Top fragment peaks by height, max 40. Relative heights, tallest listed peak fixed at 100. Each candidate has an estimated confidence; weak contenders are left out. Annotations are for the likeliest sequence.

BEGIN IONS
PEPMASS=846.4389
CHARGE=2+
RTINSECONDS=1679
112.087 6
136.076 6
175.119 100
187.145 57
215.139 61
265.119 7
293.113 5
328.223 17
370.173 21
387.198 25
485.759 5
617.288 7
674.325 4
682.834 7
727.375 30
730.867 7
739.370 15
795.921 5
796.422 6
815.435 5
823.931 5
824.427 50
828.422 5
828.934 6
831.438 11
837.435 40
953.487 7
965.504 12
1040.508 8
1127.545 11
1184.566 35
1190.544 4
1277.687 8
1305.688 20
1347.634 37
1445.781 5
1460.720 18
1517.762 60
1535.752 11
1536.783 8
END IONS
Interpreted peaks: 112.087: R-NH3 immonium, 136.076: Y immonium, 175.119: y1, 187.145: a2, 215.139: b2, 328.223: b3, 370.173: y3-NH3, 387.198: y3, 485.759: y9^2, 674.325: y13-NH3^2, 682.834: y13^2, 727.375: y7, 730.867: y14-NH3^2, 739.370: y14^2, 795.921: y15^2, 796.422: y15^2 iso1, 837.435: precursor-H2O^2, 953.487: y9-NH3, 965.504: b9, 1040.508: y10-NH3, 1127.545: y11-NH3, 1184.566: y12-NH3, 1277.687: a13, 1305.688: b13, 1347.634: y13-NH3, 1460.720: y14-NH3, 1517.762: b15
Peptide candidates:
* TIIYGSSSRPSGVPDR: probable
Molecular formula: C72H118N22O25
Calculated monoisotopic mass: 1690.8638 Da
Matched intensity: 83%
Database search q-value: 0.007

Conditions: Protease for the digest: trypsin. Which instrument? LTQ Orbitrap Elite.